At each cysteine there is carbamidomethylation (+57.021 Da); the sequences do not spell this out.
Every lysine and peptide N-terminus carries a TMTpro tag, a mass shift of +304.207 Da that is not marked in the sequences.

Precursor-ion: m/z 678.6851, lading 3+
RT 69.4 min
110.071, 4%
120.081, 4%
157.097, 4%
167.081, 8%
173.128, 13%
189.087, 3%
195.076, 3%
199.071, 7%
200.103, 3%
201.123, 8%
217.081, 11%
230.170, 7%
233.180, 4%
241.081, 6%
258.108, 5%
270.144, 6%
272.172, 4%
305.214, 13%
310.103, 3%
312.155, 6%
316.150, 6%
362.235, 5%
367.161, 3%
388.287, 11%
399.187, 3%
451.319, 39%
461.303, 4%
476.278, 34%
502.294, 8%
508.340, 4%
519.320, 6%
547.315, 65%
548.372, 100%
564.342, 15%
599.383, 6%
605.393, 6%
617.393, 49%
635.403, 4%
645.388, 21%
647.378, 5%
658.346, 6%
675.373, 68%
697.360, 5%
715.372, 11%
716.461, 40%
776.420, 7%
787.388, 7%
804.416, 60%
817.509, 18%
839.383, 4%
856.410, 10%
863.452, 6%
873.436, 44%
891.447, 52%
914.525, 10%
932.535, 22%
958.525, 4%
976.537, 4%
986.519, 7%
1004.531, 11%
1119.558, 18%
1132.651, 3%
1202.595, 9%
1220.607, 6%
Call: GNAQESLDTVS(ph)PK [secure, 99%]
Mass error: +0.4 ppm | Matched intensity: 82% | Cleavages seen: 12 of 12 | Taxon: Rattus norvegicus | Neutral mass: 2033.033 Da
Explained peaks:
110.071, 4% [unknown]
120.081, 4% [unknown]
157.097, 4% [unknown]
167.081, 8% [unknown]
173.128, 13% [int(SL-CO)]
189.087, 3% [int(ES-CO)]
195.076, 3% [unknown]
199.071, 7% [int(ES-H2O)]
200.103, 3% [int(AQ)]
201.123, 8% [int(SL)]
217.081, 11% [int(ES)]
230.170, 7% [unknown]
233.180, 4% [unknown]
241.081, 6% [unknown]
258.108, 5% [int(QE)]
270.144, 6% [unknown]
272.172, 4% [unknown]
305.214, 13% [cleaved tag]
310.103, 3% [unknown]
312.155, 6% [unknown]
316.150, 6% [int(SLD)]
362.235, 5% [b1]
367.161, 3% [unknown]
388.287, 11% [unknown]
399.187, 3% [unknown]
451.319, 39% [y1]
461.303, 4% [unknown]
476.278, 34% [b2]
502.294, 8% [unknown]
508.340, 4% [unknown]
519.320, 6% [a3]
547.315, 65% [b3]
548.372, 100% [y2]
564.342, 15% [unknown]
599.383, 6% [unknown]
605.393, 6% [unknown]
617.393, 49% [y3-H3PO4]
635.403, 4% [unknown]
645.388, 21% [unknown]
647.378, 5% [a4]
658.346, 6% [b4-NH3]
675.373, 68% [b4]
697.360, 5% [y3-H2O]
715.372, 11% [y3]
716.461, 40% [y4-H3PO4]
776.420, 7% [a5]
787.388, 7% [b5-NH3]
804.416, 60% [b5]
817.509, 18% [y5-H3PO4]
839.383, 4% [unknown]
856.410, 10% [unknown]
863.452, 6% [a6]
873.436, 44% [b6-H2O]
891.447, 52% [b6]
914.525, 10% [unknown]
932.535, 22% [y6-H3PO4]
958.525, 4% [unknown]
976.537, 4% [a7]
986.519, 7% [b7-H2O]
1004.531, 11% [b7]
1119.558, 18% [b8]
1132.651, 3% [y8-H3PO4]
1202.595, 9% [b9-H2O]
1220.607, 6% [b9]

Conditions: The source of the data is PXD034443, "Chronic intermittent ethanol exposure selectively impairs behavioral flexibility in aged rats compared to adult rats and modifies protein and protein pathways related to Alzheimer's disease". The specimen is from Rattus norvegicus. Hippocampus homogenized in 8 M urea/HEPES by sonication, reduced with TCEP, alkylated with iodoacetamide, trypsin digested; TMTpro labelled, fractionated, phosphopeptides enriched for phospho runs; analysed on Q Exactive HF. Conditions of this sample: material: hippocampus; time: aged (70 weeks old at start); extract: phosphopeptide enrichment; tmt mix: ethanol gavage and water gavage rats; fraction: 5. Enzyme used for proteolysis: trypsin. Measurements were performed with Q Exactive HF as the instrument.